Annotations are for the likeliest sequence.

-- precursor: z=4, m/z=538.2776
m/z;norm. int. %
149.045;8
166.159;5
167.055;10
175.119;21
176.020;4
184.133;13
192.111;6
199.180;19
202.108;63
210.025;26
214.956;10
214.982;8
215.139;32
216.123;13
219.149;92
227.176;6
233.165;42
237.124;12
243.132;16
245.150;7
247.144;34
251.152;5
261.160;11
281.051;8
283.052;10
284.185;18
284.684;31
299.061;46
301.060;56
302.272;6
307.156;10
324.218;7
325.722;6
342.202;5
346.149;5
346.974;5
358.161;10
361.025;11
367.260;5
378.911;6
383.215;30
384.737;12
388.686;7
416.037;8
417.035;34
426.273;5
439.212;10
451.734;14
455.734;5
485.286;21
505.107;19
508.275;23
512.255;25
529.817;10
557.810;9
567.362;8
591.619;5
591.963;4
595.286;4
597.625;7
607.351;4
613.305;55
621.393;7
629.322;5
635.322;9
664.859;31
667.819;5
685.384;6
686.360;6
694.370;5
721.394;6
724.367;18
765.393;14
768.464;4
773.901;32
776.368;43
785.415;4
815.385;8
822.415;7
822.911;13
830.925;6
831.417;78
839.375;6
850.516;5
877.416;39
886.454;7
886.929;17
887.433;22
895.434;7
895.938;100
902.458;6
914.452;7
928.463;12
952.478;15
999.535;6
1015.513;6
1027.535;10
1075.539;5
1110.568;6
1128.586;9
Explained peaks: y1 +R at 175.119, y3 +HA at 383.215, y3++ at 192.111, y4 +E at 512.255, y5 +T at 613.305, y5++ at 307.156, y6 +Y at 776.368, y6++ at 388.686, y7 +T at 877.416, y7++ at 439.212, y11++ at 667.819, y12++ +I at 724.367, y13++ +V at 773.901, y14++ +N(deam) at 831.417, y15++ +E at 895.938, y15+++ at 597.625, y16++ +L at 952.478, y16+++ at 635.322, b2 +VF at 247.144, y13-NH3++ at 765.393, y14-H2O++ at 822.415, y15-H2O++ at 886.929, a2 at 219.149, precursor++ at 1075.539, internal LE-CO at 215.139, internal FL-CO at 233.165, internal LE at 243.132, internal FL at 261.160, internal LEN(deam) at 358.161, y14-H2O++ M+1 at 822.911, y15-H2O++ M+1 at 887.433
Peptide call: VFLEN(deam)VIRDSVTYTEHAR
Confidence in the match: high
Modifications: deamidation on N5; Molecular formula: C95H148N26O31; Calculated monoisotopic mass: 2149.0804 Da; Intensity explained: 51%; Backbone bonds with an ion: 12 of 17; Precursor neutral mass: 2149.081 Da; Order taken from the database: V1-F2, R8-V11, H16-A17

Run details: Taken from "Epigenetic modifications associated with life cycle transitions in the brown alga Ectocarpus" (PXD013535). The analysed material came from Ectocarpus siliculosus. Sample details: strain: Ec32; material: histones from isolated nuclei; extract: acid-extracted histones, SDS-PAGE gel band, protease digest. Digest: trypsin. Which instrument and fragmentation? Q Exactive HF-X and HCD.